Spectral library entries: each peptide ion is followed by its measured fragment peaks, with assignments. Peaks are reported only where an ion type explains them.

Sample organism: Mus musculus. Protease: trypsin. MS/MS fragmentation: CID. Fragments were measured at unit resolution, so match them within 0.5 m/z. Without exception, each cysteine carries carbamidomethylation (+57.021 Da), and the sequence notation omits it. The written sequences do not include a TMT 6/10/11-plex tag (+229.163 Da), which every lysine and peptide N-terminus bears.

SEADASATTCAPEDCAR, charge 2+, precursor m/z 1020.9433
317.2 273 [b1], 406.2 2822 [y3],
418.1 374 [a2], 446.3 972 [b2],
517.2 837 [b3], 521.1 911 [y4],
614.2 245 [b4-18], 632.2 10000 [b4],
633.3 847 [b4 iso1], 703.1 1127 [b5],
747.1 3022 [y6], 748.2 317 [y6 iso1],
790.3 1445 [b6], 801.1 249 [y7-17],
818.2 1208 [y7], 843.3 784 [b7-18],
861.3 1697 [b7], 944.2 705 [b8-18],
962.3 1272 [b8], 978.2 1013 [y8],
1012.1 5215 [precursor-18^2], 1063.3 575 [b9],
1079.3 1633 [y9], 1180.6 2046 [y10],
1205.4 398 [b10-18], 1223.5 1065 [b10],
1251.4 1299 [y11], 1252.4 247 [y11 iso1],
1276.4 249 [b11-18], 1294.5 2449 [b11],
1295.5 464 [b11 iso1], 1338.3 1354 [y12],
1339.2 481 [y12 iso1], 1409.5 8452 [y13],
1410.6 2200 [y13 iso1], 1520.5 1234 [b13],
1524.5 1011 [y14], 1525.6 247 [y14 iso1],
1595.5 1016 [y15], 1596.5 326 [y15 iso1],
1635.6 4189 [b14], 1636.6 886 [b14 iso1],
1724.6 689 [y16], 1866.6 555 [b16]
Certainty: confident

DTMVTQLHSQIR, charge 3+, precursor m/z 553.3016
320.8 1590 [y5^2], 377.4 1039 [y6^2],
416.3 871 [y3], 444.2 1206 [b6-18^2],
446.2 862 [b2], 491.9 1273 [y8^2],
503.3 4871 [y4], 504.3 1704 [y4 iso1],
547.4 10000 [precursor-18^3], 577.3 2483 [b3],
621.9 1157 [b9^2], 640.2 6273 [y5],
641.3 1086 [y5 iso1], 657.3 515 [y11^2],
676.3 5992 [b4], 685.7 1608 [b10^2],
742.4 1451 [b11^2], 753.3 2192 [y6],
777.2 953 [b5], 881.3 625 [y7],
905.3 2149 [b6], 906.3 448 [b6 iso1],
1018.4 1693 [b7]
Certainty: confident

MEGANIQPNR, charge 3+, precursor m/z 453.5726
193.6 506 [y3^2], 257.7 313 [y4^2],
314.2 1020 [y5^2], 366.7 584 [b5^2],
371.3 779 [y6^2], 386.1 6553 [y3],
387.0 1143 [y3 iso1], 423.2 10000 [b6^2],
447.8 1947 [precursor-18^3], 478.7 1630 [b7-17^2 or b7-18^2],
487.2 3547 [b7^2], 514.2 3398 [y4],
515.2 428 [y4 iso1], 618.1 621 [b4],
619.1 161 [b4 iso1], 627.1 339 [y5],
628.0 132 [y5 iso1], 732.1 2783 [b5],
733.1 574 [b5 iso1], 845.3 346 [b6]
Certainty: confident

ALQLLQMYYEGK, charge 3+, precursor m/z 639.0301
376.2 2639 [y1], 433.2 6055 [y2],
434.2 788 [y2 iso1], 449.0 1156 [b6^2],
505.2 1473 [b7-18^2], 510.1 818 [y6^2],
514.3 3521 [b7^2 or a3], 542.4 1461 [b3],
562.2 3687 [y3], 563.2 528 [y3 iso1],
574.1 540 [y7^2], 595.8 10000 [b8^2],
677.0 3887 [b9^2], 725.1 3040 [y4],
726.2 699 [y4 iso1], 741.9 5093 [b10^2],
770.3 2408 [b11^2]
Certainty: confident

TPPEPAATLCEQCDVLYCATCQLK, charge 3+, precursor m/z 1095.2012
376.3 8392 [y1], 377.2 1674 [y1 iso1],
489.2 3768 [y2], 617.2 3244 [y3],
618.2 1320 [y3 iso1], 636.7 1249 [y8^2],
654.1 3591 [b4], 777.3 4384 [y4],
778.3 1765 [y4 iso1], 878.2 2013 [y5],
893.3 1697 [b7], 900.3 1418 [b14^2],
949.6 6976 [y6 or b15^2], 994.2 1249 [b8],
997.4 1493 [b16-18^2], 1007.0 8902 [b16^2],
1107.3 2424 [b9], 1108.3 1494 [b9 iso1],
1109.3 10000 [y7], 1110.3 3962 [y7 iso1],
1272.4 5903 [y8], 1273.4 3463 [y8 iso1],
1385.5 1604 [y9], 1524.6 946 [b12],
1898.6 1240 [b15], 1899.5 1686 [b15 iso1]
Certainty: confident